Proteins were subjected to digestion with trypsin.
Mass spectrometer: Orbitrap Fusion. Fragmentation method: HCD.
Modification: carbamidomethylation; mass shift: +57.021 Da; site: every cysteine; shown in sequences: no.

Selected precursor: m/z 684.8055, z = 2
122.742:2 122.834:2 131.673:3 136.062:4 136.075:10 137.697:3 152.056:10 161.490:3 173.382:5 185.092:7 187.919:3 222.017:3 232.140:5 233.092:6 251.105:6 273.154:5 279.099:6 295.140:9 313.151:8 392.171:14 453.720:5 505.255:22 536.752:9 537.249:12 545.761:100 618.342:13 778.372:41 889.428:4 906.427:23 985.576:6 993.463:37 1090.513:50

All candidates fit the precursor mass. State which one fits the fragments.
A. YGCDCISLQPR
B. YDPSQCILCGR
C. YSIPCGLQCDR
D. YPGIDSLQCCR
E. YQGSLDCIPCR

B; YDPSQCILCGR. Matched b and y ions per candidate: 0 for A, 11 for B, 1 for C, 0 for D and 0 for E.

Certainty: 0.99
What each peak is: 136.075 (immonium Y), 185.092 (int PS), 232.140 (y2), 251.105 (a2), 279.099 (b2), 295.140 (int PSQ-H2O), 313.151 (int PSQ), 392.171 (y3), 453.720 (y7 2+), 505.255 (y4), 536.752 (y9-H2O 2+), 537.249 (y9-NH3 2+), 545.761 (y9 2+), 618.342 (y5), 778.372 (y6), 906.427 (y7), 993.463 (y8), 1090.513 (y9)